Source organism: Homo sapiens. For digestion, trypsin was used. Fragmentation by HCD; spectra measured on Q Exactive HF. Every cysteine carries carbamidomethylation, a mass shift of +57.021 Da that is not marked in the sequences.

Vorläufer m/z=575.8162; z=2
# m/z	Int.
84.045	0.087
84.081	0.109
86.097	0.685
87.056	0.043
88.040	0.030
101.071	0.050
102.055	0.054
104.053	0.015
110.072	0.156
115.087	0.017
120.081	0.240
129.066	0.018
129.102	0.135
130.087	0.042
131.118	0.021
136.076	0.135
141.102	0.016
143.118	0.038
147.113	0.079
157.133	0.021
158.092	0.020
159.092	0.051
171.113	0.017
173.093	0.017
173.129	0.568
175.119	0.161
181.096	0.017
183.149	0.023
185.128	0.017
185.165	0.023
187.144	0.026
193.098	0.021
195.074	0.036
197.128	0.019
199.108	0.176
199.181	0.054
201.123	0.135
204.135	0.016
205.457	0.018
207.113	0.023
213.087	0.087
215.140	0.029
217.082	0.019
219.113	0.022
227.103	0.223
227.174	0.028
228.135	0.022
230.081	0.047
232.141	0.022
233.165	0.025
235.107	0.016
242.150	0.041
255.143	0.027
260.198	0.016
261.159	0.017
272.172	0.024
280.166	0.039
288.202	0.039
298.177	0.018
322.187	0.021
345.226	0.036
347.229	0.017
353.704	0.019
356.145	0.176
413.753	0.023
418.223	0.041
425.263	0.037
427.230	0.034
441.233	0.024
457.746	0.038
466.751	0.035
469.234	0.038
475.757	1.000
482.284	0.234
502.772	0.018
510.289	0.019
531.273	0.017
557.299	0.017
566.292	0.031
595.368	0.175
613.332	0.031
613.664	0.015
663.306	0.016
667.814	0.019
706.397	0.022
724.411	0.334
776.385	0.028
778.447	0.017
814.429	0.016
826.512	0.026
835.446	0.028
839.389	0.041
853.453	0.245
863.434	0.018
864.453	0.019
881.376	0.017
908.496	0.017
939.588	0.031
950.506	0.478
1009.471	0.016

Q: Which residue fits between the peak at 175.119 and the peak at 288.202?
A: The spacing comes out at 113.083. That corresponds to leucine or isoleucine (L/I), residue mass 113.084.

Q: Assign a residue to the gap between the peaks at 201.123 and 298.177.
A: The gap amounts to 97.054; the matching residue is proline (P) at residue mass 97.053.

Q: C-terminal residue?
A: Arginine, R.

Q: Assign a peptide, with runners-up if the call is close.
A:
1. SLPEEIGHLR (99%)

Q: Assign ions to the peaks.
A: Imm-E-18 84.045, Imm-L/I 86.097, Imm-E 102.055, Imm-H 110.072, IG-28 internal 143.118, y1-17 158.092, IG internal 171.113, a2 173.129, y1 175.119, PE-28 internal 199.108, b2 201.123, PE internal 227.103, b3-18 280.166, y2 288.202, b3 298.177, y6-18^2 353.704, PEE internal 356.145, y7-18^2 418.223, y3 425.263, y7^2 427.230, y8-18^2 466.751, y8^2 475.757, y4 482.284, y5 595.368, PEEIGH internal 663.306, y6-18 706.397, y6 724.411, y7-18 835.446, y7 853.453, b8 863.434, y8 950.506

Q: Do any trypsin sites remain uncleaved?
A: The peptide contains none.